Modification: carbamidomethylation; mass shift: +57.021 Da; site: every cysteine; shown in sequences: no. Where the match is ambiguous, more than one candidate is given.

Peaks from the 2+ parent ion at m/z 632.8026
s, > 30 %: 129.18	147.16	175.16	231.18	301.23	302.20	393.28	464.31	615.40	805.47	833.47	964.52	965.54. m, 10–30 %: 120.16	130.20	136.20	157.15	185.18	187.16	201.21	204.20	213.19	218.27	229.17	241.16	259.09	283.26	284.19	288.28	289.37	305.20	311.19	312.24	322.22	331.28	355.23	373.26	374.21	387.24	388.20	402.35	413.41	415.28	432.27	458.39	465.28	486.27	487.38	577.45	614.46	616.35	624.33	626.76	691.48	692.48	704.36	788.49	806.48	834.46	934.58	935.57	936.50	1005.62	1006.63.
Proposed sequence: (+27.99)-IRDQYEMPGK, 0.55; alternatively EEAENNLAAFR isolated at M+1, 0.05
The fragments do not clearly separate these candidates.
Assignments, assuming the first:
y1-H2O 129.18
immonium Y 136.20
y1 147.16
y2-NH3 187.16
y2 204.20
y3-H2O 283.26
y3 301.23
b3 413.41
y4-NH3 415.28
y4 432.27
b5 704.36
b6 833.47
b6 iso1 834.46
b7 964.52
b7 iso1 965.54

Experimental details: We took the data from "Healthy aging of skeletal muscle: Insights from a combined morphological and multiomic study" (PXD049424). The sample was taken from Homo sapiens. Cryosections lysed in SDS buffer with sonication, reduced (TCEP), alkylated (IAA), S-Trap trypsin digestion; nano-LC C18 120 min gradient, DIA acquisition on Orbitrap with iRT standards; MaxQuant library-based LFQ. Sample details: material: skeletal muscle biopsy; clinical group: healthy (no neuromuscular disorder); extract: whole tissue protein lysate, tryptic digest. Proteolysis was carried out with trypsin. Instrument: Orbitrap Fusion Lumos; fragmentation: HCD. Expect fragment mass errors of up to 0.5 m/z.